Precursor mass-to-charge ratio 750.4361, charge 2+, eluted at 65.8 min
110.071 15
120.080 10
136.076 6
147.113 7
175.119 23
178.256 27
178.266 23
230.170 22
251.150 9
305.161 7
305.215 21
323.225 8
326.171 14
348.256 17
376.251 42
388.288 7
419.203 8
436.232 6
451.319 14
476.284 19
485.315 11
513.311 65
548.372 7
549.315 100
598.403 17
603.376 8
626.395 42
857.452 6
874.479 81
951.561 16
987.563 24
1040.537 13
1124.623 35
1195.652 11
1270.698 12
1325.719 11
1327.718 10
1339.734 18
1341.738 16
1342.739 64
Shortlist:
- [TMTpro]-AHLPLDINFR | 0.99
PTMs: a TMTpro tag on the N-terminus; Explained intensity: 67%; Backbone bonds with an ion: 6 of 9; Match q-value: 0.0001; Order not shown by the fragments: P4-D6, N8-F9
Annotated peaks: 175.119 [y1], 436.232 [y3], 549.315 [y4], 874.479 [y7], 987.563 [y8], 1124.623 [y9], 376.251 [b1], 513.311 [b2], 626.395 [b3], 951.561 [b6], 476.284 [b6 2+], 305.161 [y2-NH3], 419.203 [y3-NH3], 857.452 [y7-NH3], 348.256 [a1], 485.315 [a2], 598.403 [a3], 251.150 [internal-HL], 326.171 [internal-PLD], 110.071 [imm H], 120.080 [imm F], 305.215 [whole tag]

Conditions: Taxon: Mus musculus. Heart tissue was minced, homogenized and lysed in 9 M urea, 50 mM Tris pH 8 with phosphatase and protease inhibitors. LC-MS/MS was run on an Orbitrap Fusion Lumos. Sample details: material: heart. Proteins were subjected to digestion with trypsin. Spectra were acquired by HCD fragmentation; the instrument was Orbitrap Fusion Lumos.